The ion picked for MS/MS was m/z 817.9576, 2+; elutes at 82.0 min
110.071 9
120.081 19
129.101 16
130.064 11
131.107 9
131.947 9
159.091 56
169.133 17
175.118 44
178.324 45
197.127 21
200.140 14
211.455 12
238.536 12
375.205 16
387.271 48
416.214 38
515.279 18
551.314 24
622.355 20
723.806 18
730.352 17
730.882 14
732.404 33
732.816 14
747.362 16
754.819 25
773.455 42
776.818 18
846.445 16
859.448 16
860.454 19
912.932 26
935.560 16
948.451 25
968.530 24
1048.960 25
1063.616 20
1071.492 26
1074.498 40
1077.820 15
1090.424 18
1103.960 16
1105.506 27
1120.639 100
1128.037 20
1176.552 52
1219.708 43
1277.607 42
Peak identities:
1120.639  y10
1219.708  y11
416.214  b4
551.314  y4
622.355  y5
1063.616  y9
515.279  b5
935.560  y8
129.101  y1-18
Top candidate: TSNLVGQSIIAYLQK
Conf.: 0.90
Next best: none
Modified residues: none; Calculated monoisotopic mass: 1633.9039 Da; Intensity explained: 24%; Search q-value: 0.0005; Neutral mass: 1633.901 Da

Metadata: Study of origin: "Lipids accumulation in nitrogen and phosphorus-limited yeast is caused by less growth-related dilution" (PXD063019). The study's record names Yarrowia lipolytica and Rhodotorula toruloides. Sample conditions: strain: IFO0880; material: cells; method: label-free data-dependent acquisition, Orbitrap Fusion Lumos. The protease used was trypsin. The data were collected using HCD fragmentation.